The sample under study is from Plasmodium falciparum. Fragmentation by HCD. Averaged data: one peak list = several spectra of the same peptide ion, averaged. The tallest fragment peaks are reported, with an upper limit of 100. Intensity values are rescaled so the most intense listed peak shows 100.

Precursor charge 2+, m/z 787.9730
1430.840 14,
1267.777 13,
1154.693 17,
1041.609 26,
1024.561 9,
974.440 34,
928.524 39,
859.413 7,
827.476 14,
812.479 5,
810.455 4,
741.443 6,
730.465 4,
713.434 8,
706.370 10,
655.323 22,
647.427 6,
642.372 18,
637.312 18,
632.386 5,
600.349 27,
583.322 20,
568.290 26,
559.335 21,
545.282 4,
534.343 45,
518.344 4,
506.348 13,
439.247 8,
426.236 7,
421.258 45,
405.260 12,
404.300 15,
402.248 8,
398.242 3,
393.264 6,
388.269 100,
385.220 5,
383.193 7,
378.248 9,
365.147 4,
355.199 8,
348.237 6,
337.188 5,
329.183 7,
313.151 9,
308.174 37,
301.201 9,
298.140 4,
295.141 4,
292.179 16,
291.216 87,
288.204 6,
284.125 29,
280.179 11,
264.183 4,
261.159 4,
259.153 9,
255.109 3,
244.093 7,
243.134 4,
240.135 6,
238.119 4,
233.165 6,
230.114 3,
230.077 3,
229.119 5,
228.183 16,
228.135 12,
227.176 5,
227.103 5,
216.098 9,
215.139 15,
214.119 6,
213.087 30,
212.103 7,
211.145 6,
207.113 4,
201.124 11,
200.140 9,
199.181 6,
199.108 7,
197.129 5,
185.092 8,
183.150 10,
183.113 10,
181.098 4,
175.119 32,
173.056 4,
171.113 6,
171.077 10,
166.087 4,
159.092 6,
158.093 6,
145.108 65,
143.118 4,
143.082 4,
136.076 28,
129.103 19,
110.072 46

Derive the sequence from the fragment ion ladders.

The 2+ precursor ion, m/z 787.9730, has neutral mass 1573.931 Da.

From the C-terminus, the y series, with water plus one proton (19.018) as its origin:
y1 175.119: +156.101 = R
y2 288.204: +113.085 = L/I
y3 402.248: +114.044 = N
y5 600.349: +198.101 = a gap that could be P + T
y6 713.434: +113.085 = L/I
y7 827.476: +114.042 = N
y8 928.524: +101.048 = T
y9 1041.609: +113.085 = L/I
y10 1154.693: +113.084 = L/I
y11 1267.777: +113.084 = L/I
MH+ - last y ion: 307.16 = Y with the terminal +144.10

Series: b; read from: N-terminus; start: a proton (1.007):
b1 308.174: +307.167 = Y with the terminal +144.10
b2 421.258: +113.084 = L/I
b3 534.343: +113.085 = L/I
b4 647.427: +113.084 = L/I

Combined: [iTRAQ4plex]-YLLLTNL<198.101>NLR. These steps give only the mass of each gap. Read L as L or I.

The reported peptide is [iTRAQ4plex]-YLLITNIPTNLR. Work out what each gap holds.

198.101 Da is PT, whose residues add up to 198.100.
Total: 1573.931 Da calculated, 1573.931 Da from the precursor.

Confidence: high, 99%
Marked peaks:
175.119: y1
288.204: y2
402.248: y3
600.349: y5
713.434: y6
827.476: y7
928.524: y8
1041.609: y9
1154.693: y10
1267.777: y11
308.174: b1
421.258: b2
534.343: b3
647.427: b4
158.093: y1-NH3
385.220: y3-NH3
583.322: y5-NH3
810.455: y7-NH3
730.465: b5-H2O
280.179: a1
393.264: a2
506.348: a3
295.141: int. PTN-H2O
313.151: int. PTN
329.183: int. ITN
426.236: int. TNIP
136.076: imm. Y
145.108: intact tag